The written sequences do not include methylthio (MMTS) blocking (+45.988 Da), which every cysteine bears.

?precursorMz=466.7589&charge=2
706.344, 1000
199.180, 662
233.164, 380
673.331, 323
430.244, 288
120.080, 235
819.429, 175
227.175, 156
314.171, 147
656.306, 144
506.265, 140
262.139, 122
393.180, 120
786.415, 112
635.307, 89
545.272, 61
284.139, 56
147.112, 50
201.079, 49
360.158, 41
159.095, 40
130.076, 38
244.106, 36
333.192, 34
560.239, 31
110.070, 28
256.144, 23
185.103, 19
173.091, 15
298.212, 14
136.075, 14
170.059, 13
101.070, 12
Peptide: LIAELMDK
Certainty: 99%
Other contenders: none
Formula: C41H73N9O13S
Calculated mass: 931.5049 Da
Precursor error: -1.7 ppm
Matched intensity: 58%
Bond coverage: 7 of 7
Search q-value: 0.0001
Peak assignments: 147.112 is y1; 199.180 is a2; 227.175 is b2; 262.139 is y2; 298.212 is b3; 314.171 is int. IAE; 360.158 is int. LMD; 393.180 is y3; 506.265 is y4; 635.307 is y5; 706.344 is y6; 819.429 is y7

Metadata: The sample under study is from Paramecium triaurelia. Protease for the digest: trypsin. Data were collected on LTQ Orbitrap Elite.